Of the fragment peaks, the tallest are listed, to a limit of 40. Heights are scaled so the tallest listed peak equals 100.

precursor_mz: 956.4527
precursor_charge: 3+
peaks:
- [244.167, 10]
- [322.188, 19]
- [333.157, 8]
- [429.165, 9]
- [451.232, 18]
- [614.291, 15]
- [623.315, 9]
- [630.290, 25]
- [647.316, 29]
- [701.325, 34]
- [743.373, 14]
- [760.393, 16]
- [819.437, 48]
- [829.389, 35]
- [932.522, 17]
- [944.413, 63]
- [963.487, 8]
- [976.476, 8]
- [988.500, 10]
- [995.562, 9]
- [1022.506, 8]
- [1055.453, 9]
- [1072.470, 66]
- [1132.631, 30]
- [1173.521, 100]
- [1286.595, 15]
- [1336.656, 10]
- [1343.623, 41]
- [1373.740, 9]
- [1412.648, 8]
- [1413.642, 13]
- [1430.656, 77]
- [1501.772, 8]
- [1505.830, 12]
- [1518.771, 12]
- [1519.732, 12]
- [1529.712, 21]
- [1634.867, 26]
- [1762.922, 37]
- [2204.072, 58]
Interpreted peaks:
- y2, 322.188
- b3, 333.157
- y3, 451.232
- y4, 614.291
- b6-NH3, 630.290
- b6, 647.316
- y5, 701.325
- b7-NH3, 743.373
- b7, 760.393
- y6, 829.389
- y7, 944.413
- b9, 976.476
- y8-NH3, 1055.453
- y8, 1072.470
- y9, 1173.521
- y10, 1286.595
- y11, 1343.623
- y12-H2O, 1412.648
- y12-NH3, 1413.642
- y12, 1430.656
- y13, 1529.712
First choice: ANFTNVIDTNFTVSGLTQDQSYEFR
How sure: firm, 99%
Other contenders: nothing close
Modifications: none
Calculated monoisotopic mass: 2866.3410 Da
Precursor mass error: -1.6 ppm
Intensity explained: 65%
Protein's organism: Danio rerio
Observed mass: 2866.336 Da

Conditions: Taxon: Danio rerio. Experimental condition: material: regenerating mandible tissue. The proteins had been digested by trypsin. Instrument for these spectra: Q Exactive HF. Fragments with a clear isotope pattern were recalculated as singly charged ions.